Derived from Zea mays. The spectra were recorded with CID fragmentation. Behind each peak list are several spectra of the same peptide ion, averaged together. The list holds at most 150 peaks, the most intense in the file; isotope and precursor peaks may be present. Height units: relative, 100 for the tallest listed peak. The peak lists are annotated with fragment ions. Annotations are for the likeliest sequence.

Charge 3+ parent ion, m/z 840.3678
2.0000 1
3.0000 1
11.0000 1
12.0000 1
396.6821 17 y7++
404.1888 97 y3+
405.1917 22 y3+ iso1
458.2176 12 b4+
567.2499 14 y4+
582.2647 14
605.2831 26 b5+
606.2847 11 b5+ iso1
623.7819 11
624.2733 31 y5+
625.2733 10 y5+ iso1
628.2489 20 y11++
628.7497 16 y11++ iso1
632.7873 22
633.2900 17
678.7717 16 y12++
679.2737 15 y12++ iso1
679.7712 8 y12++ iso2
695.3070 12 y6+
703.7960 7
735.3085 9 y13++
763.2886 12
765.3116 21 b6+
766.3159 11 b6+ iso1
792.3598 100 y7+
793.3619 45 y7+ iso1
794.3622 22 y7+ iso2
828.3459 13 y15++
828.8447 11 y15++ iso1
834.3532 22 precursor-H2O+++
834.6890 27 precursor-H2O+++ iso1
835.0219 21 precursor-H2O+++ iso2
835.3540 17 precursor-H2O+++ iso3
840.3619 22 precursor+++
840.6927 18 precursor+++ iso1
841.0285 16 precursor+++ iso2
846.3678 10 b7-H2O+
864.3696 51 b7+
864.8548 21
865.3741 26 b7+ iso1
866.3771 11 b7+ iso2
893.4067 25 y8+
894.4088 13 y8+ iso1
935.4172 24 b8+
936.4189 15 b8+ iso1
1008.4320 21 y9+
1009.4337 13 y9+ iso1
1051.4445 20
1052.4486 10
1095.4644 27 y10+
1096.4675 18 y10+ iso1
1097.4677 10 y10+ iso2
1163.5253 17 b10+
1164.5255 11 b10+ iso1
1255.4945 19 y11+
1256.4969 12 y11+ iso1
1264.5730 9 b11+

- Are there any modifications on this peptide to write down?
  Yes - carbamidomethylation on C6, carbamidomethylation on C12 and carbamidomethylation on C21.

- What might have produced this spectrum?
  LTQDFC(+57.02)VADLTC(+57.02)SDTPAGYPC(+57.02)K
Assignment confidence: secure, 99%

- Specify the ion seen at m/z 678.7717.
  The annotation at m/z 678.7717 is y12++, which stands for the last 12 residues (TCSDTPAGYPCK), charge 2+.

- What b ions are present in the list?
  b4, b5, b6, b7, b8, b10 and b11.

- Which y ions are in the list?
  y3, y4, y5, y6, y7, y8, y9, y10, y11, y12, y13 and y15.